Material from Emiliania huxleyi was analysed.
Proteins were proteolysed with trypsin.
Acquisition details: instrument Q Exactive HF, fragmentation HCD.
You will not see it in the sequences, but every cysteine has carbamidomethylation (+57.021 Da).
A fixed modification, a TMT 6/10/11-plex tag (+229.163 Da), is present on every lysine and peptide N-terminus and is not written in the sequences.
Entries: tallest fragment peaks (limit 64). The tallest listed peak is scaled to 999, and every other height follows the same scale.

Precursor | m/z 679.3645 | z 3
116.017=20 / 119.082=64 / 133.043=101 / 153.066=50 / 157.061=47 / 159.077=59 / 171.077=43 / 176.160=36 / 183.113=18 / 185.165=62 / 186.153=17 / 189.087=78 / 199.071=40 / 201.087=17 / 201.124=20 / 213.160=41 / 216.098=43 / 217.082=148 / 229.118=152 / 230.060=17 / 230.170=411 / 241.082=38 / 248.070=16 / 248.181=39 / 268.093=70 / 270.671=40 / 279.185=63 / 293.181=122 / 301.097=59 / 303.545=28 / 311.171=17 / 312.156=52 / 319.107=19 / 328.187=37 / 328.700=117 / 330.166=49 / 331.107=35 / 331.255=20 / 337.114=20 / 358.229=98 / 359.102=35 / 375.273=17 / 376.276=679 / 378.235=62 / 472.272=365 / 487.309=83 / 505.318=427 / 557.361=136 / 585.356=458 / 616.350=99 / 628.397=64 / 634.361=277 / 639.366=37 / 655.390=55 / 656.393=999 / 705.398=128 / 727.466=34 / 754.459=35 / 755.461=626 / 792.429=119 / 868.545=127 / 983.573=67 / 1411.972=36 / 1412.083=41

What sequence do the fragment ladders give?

Precursor at m/z 679.3645 and 3+, hence neutral mass 2035.072 Da.

y series, C-terminal end first, starting from the mass of water plus a proton (19.018):
y1 376.276: +357.258 = K(+229.16)
y2 505.318: +129.042 = E
y3 634.361: +129.043 = E
y4 705.398: +71.037 = A
y5 792.429: +87.031 = S
Intact peptide (MH+) less the final y ion: 1243.65 = an open gap

The b ladder begins at 1.007 (a proton) and is read from the N-terminus:
b1 358.229: +357.222 = Q with the terminal +229.16
b2 472.272: +114.043 = N
b3 585.356: +113.084 = L/I
b4 656.393: +71.037 = A
b5 755.461: +99.068 = V
b6 868.545: +113.084 = L/I
b7 983.573: +115.028 = D

b 983.573 plus y 792.429 differs from the neutral mass plus two protons by 261.08 = a gap that could be C(+57.02) + T, or M(+15.99) + N

Combined: QNLAVLD<261.08>SAEEK. These steps give only the mass of each gap. Leu and Ile weigh the same, so both are written L.

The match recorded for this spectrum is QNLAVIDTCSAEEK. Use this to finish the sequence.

Gap 261.08 -> TC[Carbamidomethyl] (261.078)
Whole peptide: calculated 2035.066 Da, measured 2035.072.

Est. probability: 99%
Fragment matches: 376.276 = y1+, 505.318 = y2+, 634.361 = y3+, 705.398 = y4+, 792.429 = y5+, 358.229 = b1+, 472.272 = b2+, 585.356 = b3+, 656.393 = b4+, 755.461 = b5+, 868.545 = b6+, 983.573 = b7+, 487.309 = y2-H2O+, 616.350 = y3-H2O+, 639.366 = b4-NH3+, 557.361 = a3+, 628.397 = a4+, 727.466 = a5+, 159.077 = int. SA, 185.165 = int. VI-CO, 189.087 = int. DT-CO, 199.071 = int. DT-H2O, 201.087 = int. AE, 201.124 = int. ID-CO, 213.160 = int. VI, 217.082 = int. DT, 229.118 = int. ID, 230.060 = int. CS-H2O, 248.070 = int. CS, 301.097 = int. CSA-H2O, 312.156 = int. IDT-H2O, 319.107 = int. CSA, 328.187 = int. VID, 330.166 = int. IDT, 133.043 = imm(C(cam)), 230.170 = tag ion